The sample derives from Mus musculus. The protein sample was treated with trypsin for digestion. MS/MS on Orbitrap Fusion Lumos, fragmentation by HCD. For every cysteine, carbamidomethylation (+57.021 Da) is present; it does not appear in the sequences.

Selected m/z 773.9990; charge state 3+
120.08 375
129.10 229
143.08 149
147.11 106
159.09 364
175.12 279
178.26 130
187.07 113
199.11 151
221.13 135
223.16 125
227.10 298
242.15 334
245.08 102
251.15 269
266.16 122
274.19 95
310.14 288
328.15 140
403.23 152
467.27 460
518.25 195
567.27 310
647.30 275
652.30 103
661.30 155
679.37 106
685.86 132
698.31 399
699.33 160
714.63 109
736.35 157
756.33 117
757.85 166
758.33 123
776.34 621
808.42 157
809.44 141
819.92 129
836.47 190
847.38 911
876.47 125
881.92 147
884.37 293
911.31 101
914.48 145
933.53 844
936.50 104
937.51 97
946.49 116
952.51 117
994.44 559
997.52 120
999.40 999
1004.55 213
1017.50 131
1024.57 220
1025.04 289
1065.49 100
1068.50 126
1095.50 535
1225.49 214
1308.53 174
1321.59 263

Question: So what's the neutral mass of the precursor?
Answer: Multiplying (m/z − 1.00728) by 3 gives a neutral mass of 2318.975 Da.

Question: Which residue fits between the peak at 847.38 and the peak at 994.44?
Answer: The spacing of 147.06 matches phenylalanine (F), whose residue mass is 147.07.

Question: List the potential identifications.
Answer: {"HLANMMGEDPETFAEEDIDR": "99%"}

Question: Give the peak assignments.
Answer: 999.40 [b9], 847.38 [y7], 776.34 [y6], 994.44 [y8], 1095.50 [y9], 698.31 [b6], 120.08 [immonium F], 567.27 [b5], 227.10 [int(PE)], 884.37 [b8], 310.14 [int(PET-18)], 175.12 [y1], 647.30 [y5], 251.15 [b2], 1321.59 [y11], 1225.49 [b11], 518.25 [y4], 1308.53 [b12-18], 661.30 [y11^2+], 403.23 [y3], 199.11 [int(PE-28)], 328.15 [int(PET)], 223.16 [a2], 758.33 [y6-18], 187.07 [int(GE)], 652.30 [y11-18^2+], 245.08 [int(ED)]

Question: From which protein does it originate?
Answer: Small ribosomal subunit protein uS9m (Mrps9, Q9D7N3), residues 87 to 106.

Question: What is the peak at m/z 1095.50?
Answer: What appears at m/z 1095.50 is y9, namely the last 9 residues (TFAEEDIDR), charge 1+.

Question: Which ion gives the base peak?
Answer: That peak, m/z 999.40, is b9: the first 9 residues (HLANMMGED), charge 1+.